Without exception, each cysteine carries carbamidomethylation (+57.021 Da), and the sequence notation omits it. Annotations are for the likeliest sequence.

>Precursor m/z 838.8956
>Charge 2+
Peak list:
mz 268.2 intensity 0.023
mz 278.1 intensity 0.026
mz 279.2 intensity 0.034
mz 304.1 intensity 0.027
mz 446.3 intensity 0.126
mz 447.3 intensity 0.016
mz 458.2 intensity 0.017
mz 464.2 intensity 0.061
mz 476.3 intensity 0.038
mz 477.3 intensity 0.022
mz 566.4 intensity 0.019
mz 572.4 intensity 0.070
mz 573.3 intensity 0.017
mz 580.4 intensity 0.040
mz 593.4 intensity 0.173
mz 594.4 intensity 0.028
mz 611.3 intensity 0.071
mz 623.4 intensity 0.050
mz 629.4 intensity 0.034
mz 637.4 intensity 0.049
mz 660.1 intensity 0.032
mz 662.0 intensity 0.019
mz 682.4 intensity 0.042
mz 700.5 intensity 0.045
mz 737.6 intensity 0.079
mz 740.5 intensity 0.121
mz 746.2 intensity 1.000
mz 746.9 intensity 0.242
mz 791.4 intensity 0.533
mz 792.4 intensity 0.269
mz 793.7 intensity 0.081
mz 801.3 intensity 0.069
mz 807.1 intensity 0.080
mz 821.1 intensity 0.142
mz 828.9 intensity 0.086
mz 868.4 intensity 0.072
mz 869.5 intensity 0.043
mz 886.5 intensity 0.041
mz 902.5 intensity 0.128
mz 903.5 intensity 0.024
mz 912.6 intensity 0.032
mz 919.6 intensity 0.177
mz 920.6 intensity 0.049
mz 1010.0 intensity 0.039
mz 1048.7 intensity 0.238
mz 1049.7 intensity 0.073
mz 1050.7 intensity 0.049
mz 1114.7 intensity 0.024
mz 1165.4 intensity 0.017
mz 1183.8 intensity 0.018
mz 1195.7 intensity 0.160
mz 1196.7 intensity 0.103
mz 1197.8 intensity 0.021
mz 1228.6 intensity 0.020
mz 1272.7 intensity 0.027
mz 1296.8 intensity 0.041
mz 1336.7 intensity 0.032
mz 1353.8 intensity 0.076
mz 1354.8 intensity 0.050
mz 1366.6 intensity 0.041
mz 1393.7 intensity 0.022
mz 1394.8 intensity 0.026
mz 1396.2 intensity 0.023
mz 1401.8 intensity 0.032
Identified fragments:
* 476.3 = y4
* 623.4 = y5 +M[Oxidation]
* 791.4 = y7 +PA
* 919.6 = y8 +Q
* 1048.7 = y9 +E
* 1195.7 = y10 +F
* 1296.8 = y11 +T
* 1393.7 = y12 +P
* 746.2 = y13++ +P
* 629.4 = b6
* 886.5 = b8 +EQ
* 1401.8 = b13
* 902.5 = y8-NH3
* 611.3 = b6-H2O
* 740.5 = b7-H2O
* 868.4 = b8-H2O
* 792.4 = y7 13C
* 903.5 = y8-NH3 13C
* 920.6 = y8 13C
* 1049.7 = y9 13C
* 1196.7 = y10 13C
Proposed peptide: EGPPTFEQPAM[Oxidation]TVEK
P(correct): 99%
Modifications: oxidation on M11
Share of listed intensity explained: 60%
Backbone bonds with an ion: 10 of 14
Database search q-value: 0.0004
Order not fixed by the main ion series: E1-G2, P9-A10, T12-V13, E14-K15

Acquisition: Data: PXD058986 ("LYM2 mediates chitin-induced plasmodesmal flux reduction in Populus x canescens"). The sample analysed here came from Populus tremula x Populus alba. Proteins were subjected to digestion with trypsin. Spectra were acquired on LTQ Orbitrap Velos. MS2 resolution: low (0.5 m/z tolerance).